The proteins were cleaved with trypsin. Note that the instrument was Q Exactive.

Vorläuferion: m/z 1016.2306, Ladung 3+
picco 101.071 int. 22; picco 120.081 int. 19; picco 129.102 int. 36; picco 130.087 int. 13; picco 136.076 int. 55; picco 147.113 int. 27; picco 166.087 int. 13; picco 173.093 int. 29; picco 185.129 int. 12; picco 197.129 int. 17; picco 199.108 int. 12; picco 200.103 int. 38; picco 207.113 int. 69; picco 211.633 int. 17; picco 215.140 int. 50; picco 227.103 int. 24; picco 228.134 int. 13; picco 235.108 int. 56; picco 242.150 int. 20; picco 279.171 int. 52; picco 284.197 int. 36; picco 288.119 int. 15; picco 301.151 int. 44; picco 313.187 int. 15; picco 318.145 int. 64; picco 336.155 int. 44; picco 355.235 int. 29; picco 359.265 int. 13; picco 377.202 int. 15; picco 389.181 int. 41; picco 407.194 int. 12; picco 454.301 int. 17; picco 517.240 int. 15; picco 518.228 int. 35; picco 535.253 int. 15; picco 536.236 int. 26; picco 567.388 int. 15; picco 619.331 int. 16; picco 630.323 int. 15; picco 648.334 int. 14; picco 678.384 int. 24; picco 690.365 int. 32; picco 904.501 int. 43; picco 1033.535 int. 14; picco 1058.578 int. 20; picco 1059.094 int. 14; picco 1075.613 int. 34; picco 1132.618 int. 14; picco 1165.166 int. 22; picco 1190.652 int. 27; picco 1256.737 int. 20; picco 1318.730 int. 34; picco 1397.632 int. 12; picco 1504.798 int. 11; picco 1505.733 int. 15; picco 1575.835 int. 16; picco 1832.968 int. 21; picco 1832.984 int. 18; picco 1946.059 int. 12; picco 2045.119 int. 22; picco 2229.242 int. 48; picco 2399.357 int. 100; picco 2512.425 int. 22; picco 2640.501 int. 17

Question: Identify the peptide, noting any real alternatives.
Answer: AYTAQIAVLAVLASVAADKNGIDIGFDLVK
How sure: almost certain, 99%

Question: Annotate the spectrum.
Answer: y24 (2399.357) | a2 (207.113) | b3-H2O (318.145) | b2 (235.108) | Y immonium (136.076) | y22 (2229.242) | b3 (336.155) | internal TAQ (301.151) | b4-H2O (389.181) | internal AQ (200.103) | internal IAV (284.197) | y1-H2O (129.102) | b5-NH3 (518.228) | y12 (1318.730) | internal TA (173.093) | internal AVLA (355.235) | y1 (147.113) | y11 (1190.652) | y6 (678.384) | y25 (2512.425) | y20 (2045.119) | Q immonium (101.071) | y18 (1832.968) | y21^2+ (1058.578) | y25^2+ (1256.737) | internal QI (242.150) | F immonium (120.081) | y26 (2640.501) | y15 (1575.835) | b5 (535.253) | internal AQI (313.187) | b6-H2O (630.323) | b5-H2O (517.240) | b6 (648.334) | y3 (359.265) | y1-NH3 (130.087) | internal IA (185.129) | y19 (1946.059) | b4 (407.194) | y14 (1504.798)

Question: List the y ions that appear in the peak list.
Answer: y1, y3, y6, y11, y12, y14, y15, y18, y19, y20, y21, y22, y24, y25 and y26.

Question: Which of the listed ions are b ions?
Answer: b2, b3, b4, b5 and b6.